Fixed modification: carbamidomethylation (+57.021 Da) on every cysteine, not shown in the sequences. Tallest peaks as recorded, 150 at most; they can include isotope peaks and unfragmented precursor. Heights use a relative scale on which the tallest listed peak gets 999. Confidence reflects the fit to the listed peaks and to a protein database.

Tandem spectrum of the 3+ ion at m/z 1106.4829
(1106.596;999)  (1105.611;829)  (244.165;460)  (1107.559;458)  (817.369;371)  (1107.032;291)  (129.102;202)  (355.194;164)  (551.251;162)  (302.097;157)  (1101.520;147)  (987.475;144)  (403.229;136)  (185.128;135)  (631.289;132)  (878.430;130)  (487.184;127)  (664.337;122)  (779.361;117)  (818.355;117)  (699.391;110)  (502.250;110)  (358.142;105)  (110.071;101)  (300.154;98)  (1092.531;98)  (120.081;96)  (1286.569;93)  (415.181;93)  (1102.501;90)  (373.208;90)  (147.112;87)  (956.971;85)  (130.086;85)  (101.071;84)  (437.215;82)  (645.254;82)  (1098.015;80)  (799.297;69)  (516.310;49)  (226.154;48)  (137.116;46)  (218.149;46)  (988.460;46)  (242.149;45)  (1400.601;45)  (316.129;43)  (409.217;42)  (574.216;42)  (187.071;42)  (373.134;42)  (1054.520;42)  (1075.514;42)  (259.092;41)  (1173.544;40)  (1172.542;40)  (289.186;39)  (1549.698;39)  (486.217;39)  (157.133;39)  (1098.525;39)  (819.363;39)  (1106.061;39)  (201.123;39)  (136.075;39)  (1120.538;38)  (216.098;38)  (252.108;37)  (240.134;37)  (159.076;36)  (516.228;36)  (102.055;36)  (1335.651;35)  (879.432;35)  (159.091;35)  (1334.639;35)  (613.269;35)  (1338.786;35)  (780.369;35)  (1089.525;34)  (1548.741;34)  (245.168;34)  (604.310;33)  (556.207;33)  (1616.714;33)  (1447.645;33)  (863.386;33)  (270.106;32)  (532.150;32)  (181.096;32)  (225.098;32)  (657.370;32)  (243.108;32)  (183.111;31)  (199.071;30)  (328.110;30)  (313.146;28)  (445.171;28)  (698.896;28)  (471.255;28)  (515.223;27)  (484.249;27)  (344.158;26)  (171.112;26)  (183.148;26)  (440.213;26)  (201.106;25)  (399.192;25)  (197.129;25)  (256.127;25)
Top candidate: LADDADDTPMEESALQNTNNANGIWEEEPK
Conf.: fairly high
Formula: C137H209N37O57S
Mass error: -1.4 ppm
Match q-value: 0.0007
Protein match: DNA-directed RNA polymerase I subunit RPA43 (POLR1F, Q3B726)
Taxon: Homo sapiens
Order taken from the database: L1-A2, D6-A21, G23-I24
Matched peaks:
* 244.17 = y2
* 817.37 = y6
* 129.10 = y1-H2O
* 355.19 = y3-H2O
* 302.10 = internal-ADD
* 1101.52 = y9
* 987.48 = y8
* 185.13 = b2
* 631.29 = y5
* 487.18 = internal-PMEE
* 502.25 = y4
* 358.14 = internal-PME
* 300.15 = b3
* 415.18 = b4
* 373.21 = y3
* 147.11 = y1
* 130.09 = y1-NH3
* 101.07 = immonium Q
* 645.25 = internal-PMEESA
* 226.15 = y2-H2O
* 574.22 = internal-WEEE
* 373.13 = internal-ADDA
* 486.22 = b5
* 157.13 = a2
* 102.06 = immonium E
* 159.09 = immonium W
* 245.17 = y2 13C
* 863.39 = y15-H2O^2+
* 243.11 = internal-ANG
* 445.17 = internal-WEE
* 344.16 = internal-QNT

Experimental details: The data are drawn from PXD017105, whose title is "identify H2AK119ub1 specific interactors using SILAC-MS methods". Taxon: Homo sapiens. Recorded for this sample: strain: HEK293T; material: nuclear extract pull-down; extract: mononucleosome pull-down, in-gel digest; bait: H2AK119ub1 mononucleosome and unmodified H2A mononucleosome mixed. Digestion of the proteins employed trypsin. Spectra were recorded on Q Exactive using HCD fragmentation.